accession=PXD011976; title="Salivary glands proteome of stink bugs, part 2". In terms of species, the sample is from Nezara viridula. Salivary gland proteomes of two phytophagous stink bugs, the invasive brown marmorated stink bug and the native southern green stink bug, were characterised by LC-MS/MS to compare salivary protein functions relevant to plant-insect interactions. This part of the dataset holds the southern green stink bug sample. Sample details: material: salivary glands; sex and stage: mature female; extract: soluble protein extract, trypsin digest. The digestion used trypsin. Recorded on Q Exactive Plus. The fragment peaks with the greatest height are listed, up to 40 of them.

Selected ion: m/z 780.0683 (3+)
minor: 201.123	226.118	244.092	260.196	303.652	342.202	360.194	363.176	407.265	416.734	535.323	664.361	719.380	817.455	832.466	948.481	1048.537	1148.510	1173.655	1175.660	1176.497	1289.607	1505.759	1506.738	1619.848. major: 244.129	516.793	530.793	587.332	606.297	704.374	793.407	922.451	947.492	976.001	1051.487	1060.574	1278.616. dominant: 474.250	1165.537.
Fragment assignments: y2 (260.196); y3 (407.265); y4 (535.323); y5 (664.361); y6 (793.407); y7 (922.451); y8 (1051.487); y9 (1165.537); y10 (1278.616); y12 (1506.738); b2 (244.129); b5 (606.297); b5^2 (303.652); b6 (719.380); b6^2 (360.194); b7 (832.466); b7^2 (416.734); b8 (947.492); b8^2 (474.250); b9 (1060.574); b9^2 (530.793); b10 (1173.655); b10^2 (587.332); y9-17 (1148.510); b2-18 (226.118); internal NE (244.092); internal IID (342.202); internal PQH (363.176); internal PQHIID (704.374)
Best hit: KDPQHIIDIINEEEEQFLK
Reliability: 0.99
PTMs: none; Error: -0.9 ppm; Taxon: Nezara viridula; Measured neutral mass: 2337.183 Da